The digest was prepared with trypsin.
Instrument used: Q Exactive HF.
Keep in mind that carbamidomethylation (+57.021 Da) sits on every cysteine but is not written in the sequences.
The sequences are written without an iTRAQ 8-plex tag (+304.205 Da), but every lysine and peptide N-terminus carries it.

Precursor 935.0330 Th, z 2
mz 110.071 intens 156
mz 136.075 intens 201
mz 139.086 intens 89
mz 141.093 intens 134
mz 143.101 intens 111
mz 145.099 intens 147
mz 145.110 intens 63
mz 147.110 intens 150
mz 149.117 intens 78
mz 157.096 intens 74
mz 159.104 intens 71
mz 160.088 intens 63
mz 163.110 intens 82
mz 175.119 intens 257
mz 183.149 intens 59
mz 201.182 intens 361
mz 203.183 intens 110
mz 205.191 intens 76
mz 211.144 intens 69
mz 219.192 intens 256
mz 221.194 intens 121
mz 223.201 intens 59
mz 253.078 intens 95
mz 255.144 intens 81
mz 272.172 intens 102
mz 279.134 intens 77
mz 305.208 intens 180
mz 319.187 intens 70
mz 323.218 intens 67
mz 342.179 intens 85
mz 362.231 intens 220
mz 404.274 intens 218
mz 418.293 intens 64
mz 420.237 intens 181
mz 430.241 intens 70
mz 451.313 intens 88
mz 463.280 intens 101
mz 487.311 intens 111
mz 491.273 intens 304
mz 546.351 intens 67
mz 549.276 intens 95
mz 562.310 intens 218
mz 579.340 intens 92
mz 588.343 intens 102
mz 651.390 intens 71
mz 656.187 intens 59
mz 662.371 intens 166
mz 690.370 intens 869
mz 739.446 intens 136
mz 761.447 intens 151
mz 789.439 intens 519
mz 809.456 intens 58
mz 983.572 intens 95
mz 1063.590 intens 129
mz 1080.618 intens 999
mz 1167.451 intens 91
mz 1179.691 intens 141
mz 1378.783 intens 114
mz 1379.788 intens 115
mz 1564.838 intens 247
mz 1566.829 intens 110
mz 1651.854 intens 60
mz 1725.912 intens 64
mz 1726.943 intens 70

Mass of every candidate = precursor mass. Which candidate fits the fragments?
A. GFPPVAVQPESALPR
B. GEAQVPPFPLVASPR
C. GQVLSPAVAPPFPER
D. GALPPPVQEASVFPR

B = GEAQVPPFPLVASPR.

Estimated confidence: confident, 99%
Peak annotations: 175.119 -> y1, 183.149 -> internal PL-CO, 211.144 -> internal PL, 255.144 -> y2-NH3, 272.172 -> y2, 342.179 -> y3-NH3, 362.231 -> b1, 430.241 -> y4, 463.280 -> a2, 491.273 -> b2, 562.310 -> b3, 651.390 -> internal PPFPLV, 690.370 -> b4, 739.446 -> y7, 761.447 -> a5, 789.439 -> b5, 983.572 -> y9, 1063.590 -> y10-NH3, 1080.618 -> y10, 1179.691 -> y11, 1378.783 -> y13, 1379.788 -> y13 isotope